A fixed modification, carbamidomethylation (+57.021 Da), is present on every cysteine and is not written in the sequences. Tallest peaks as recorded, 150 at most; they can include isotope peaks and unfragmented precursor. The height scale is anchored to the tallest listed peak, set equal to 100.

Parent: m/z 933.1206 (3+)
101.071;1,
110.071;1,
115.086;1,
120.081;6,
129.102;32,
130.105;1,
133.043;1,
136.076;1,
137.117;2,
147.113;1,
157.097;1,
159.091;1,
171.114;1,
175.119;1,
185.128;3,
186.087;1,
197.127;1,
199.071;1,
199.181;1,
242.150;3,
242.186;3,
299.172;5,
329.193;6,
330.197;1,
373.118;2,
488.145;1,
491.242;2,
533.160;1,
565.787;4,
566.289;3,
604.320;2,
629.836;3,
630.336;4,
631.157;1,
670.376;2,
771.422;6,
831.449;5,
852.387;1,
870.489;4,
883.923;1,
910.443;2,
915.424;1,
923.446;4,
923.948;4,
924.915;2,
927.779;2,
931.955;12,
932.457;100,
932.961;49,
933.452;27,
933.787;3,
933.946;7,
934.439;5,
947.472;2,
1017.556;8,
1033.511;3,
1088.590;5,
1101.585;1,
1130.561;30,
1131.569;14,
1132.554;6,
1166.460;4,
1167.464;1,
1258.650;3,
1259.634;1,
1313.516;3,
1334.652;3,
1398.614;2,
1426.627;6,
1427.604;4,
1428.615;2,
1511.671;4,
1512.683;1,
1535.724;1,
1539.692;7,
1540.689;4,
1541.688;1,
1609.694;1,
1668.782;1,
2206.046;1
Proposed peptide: DTEQYEREDFLIKPSDNLIVCGR
Chance of being right: 90%
PTMs: only the fixed ones | Monoisotopic mass: 2796.3389 Da | Precursor mass error: +0.4 ppm | Cleavages seen: 10 of 22 | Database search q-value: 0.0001 | Source protein: Periodic tryptophan protein 1 homolog (PWP1, Q13610) | Position in protein: 134-156 | Stretches of unproven order: D1-D9, S15-D16, N17-L18, V20-G22
Marked peaks:
mz,ion
101.071,imm(Q)
120.081,imm(F)
133.043,imm(C(cam))
136.076,imm(Y)
175.119,y1
199.071,b2-18
491.242,y4
565.787,y10(2+)
566.289,y10(2+)+i
604.320,y5
629.836,y11(2+)
630.336,y11(2+)+i
831.449,y7
1033.511,y9
1130.561,y10
1131.569,y10+i
1166.460,b9
1167.464,b9+i
1258.650,y11
1313.516,b10
1398.614,a11
1426.627,b11
1539.692,b12
1540.689,b12+i
1541.688,b12+2i

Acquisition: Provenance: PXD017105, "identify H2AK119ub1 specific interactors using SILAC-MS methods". The biological source of the sample is Homo sapiens. Conditions of this sample: strain: HEK293T; material: nuclear extract pull-down; extract: mononucleosome pull-down, in-gel digest; bait: H2AK119ub1 mononucleosome and unmodified H2A mononucleosome mixed. The proteins were cleaved with trypsin. The measurements used Q Exactive as the mass spectrometer and HCD for fragmentation.